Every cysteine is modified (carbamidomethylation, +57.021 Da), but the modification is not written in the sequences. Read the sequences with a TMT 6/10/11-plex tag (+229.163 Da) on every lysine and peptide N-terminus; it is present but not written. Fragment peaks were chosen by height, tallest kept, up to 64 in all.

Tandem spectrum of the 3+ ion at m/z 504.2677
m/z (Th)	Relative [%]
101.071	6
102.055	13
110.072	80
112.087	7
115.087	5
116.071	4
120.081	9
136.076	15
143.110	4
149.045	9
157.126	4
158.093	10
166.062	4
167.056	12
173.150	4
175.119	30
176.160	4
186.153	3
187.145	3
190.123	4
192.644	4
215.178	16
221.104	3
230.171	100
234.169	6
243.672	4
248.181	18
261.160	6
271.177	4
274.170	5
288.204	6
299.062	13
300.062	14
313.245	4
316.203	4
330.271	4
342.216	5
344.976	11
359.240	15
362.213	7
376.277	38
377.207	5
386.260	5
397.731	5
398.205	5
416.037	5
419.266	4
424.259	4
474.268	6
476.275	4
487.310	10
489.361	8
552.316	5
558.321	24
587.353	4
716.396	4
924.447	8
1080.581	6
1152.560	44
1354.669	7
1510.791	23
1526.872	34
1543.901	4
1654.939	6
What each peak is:
175.119 y1
288.204 y2
359.240 y3
474.268 y4
587.353 y5
716.396 y6
398.205 b4²⁺
924.447 b5
1152.560 b7
158.093 y1-NH3
271.177 y2-NH3
342.216 y3-NH3
1510.791 p
102.055 immonium E
112.087 immonium R-NH3
136.076 immonium Y
230.171 tag ion
Rank 1: MYRDELDALR (0.99)
Chemical formula: C62[13C]4H108N17[15N]O20S; Monoisotopic mass: 1509.7813 Da; Bonds covered: 6 of 9; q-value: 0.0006; Protein: Girdin (CCDC88A, Q3V6T2); Position in protein: 307-316; Taxon: Homo sapiens; Measured neutral mass: 1509.781 Da

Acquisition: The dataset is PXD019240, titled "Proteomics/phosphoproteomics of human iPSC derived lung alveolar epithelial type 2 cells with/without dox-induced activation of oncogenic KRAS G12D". In terms of species, the sample is from Homo sapiens. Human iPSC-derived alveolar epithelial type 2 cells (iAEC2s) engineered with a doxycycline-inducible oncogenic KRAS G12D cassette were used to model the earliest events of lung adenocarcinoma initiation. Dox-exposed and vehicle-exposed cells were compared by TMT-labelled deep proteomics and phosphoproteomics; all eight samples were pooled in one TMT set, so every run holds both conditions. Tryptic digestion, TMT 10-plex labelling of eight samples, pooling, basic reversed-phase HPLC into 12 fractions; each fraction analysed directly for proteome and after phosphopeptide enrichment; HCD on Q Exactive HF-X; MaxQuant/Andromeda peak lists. Recorded for this sample: strain: iPSC line with NKX2-1 GFP and SFTPC tdTomato reporters; material: iPSC-derived alveolar epithelial type 2 cells; genotype: doxycycline-inducible KRAS G12D in AAVS1; extract: whole proteome; tmt mix: doxycycline vs vehicle. The proteins were cleaved with trypsin. MS instrument: Q Exactive HF-X. Where isotope peaks gave a fragment's charge, it was converted to its singly charged m/z.